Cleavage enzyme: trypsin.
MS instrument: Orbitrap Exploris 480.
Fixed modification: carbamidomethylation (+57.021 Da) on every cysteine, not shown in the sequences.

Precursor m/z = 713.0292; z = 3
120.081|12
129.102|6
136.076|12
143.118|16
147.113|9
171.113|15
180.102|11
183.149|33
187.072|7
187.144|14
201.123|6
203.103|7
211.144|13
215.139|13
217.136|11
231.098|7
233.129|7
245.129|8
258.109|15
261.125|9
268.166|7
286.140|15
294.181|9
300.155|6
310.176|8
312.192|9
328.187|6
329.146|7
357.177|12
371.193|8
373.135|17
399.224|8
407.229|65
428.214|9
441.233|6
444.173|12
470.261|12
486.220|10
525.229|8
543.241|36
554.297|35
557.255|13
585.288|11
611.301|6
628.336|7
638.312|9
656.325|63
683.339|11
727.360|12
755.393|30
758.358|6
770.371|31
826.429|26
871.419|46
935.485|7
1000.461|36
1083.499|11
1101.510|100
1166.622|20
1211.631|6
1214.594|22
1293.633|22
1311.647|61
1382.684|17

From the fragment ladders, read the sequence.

The precursor sits at m/z 713.0292 with charge 3+, so the neutral mass is 2136.066 Da.

y ladder (C-terminus first), start = water + proton (19.018):
y1 147.113: +128.095 = K
y2 310.176: +163.063 = Y
y3 407.229: +97.053 = P
y4 554.297: +147.068 = F
y5 683.339: +129.042 = E
y6 770.371: +87.032 = S
y7 871.419: +101.048 = T
y8 1000.461: +129.042 = E
y9 1101.510: +101.049 = T
y10 1214.594: +113.084 = L/I
y11 1311.647: +97.053 = P
y12 1382.684: +71.037 = A
From the last y ion to the intact peptide (MH+): 754.39 = an open gap

b series, N-terminal residue first, counted from a proton (1.007):
b2 171.113: +170.106 = a mass that would fit A + V, or G + L/I
b3 286.140: +115.027 = D
b4 357.177: +71.037 = A
b5 428.214: +71.037 = A
b6 543.241: +115.027 = D
b7 656.325: +113.084 = L/I
b8 755.393: +99.068 = V
b9 826.429: +71.036 = A

So far the sequence reads (170.106 Da)DAADLVAPLTETSEFPYK, with masses in place of the unread parts. Mass does not tell L from I, so L stands for either.

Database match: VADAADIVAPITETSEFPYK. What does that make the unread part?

- VA: calculated 170.106, observed 170.106
Whole peptide: calculated 2136.063 Da, measured 2136.066.

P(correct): 99%
Peaks accounted for:
120.081	imm. F
129.102	y1-H2O
136.076	imm. Y
143.118	a2
147.113	y1
171.113	b2
183.149	internal PI-CO
187.072	internal AD
187.144	internal IT-CO
203.103	internal TE-CO
211.144	internal PI
215.139	internal IT
231.098	internal TE
233.129	internal PY-CO
245.129	internal FP
258.109	internal ADA
261.125	internal PY
268.166	internal VAP
286.140	b3
294.181	internal PIT-H2O
300.155	internal ADI
310.176	y2
312.192	internal PIT
328.187	internal DIV
329.146	internal ADAA
357.177	b4
371.193	internal AADI
373.135	internal DAAD
399.224	internal ADIV
407.229	y3
428.214	b5
441.233	internal PITE
525.229	b6-H2O
543.241	b6
554.297	y4
638.312	b7-H2O
656.325	b7
683.339	y5
755.393	b8
770.371	y6
826.429	b9
871.419	y7
1000.461	y8
1083.499	y9-H2O
1101.510	y9
1214.594	y10
1293.633	y11-H2O
1311.647	y11
1382.684	y12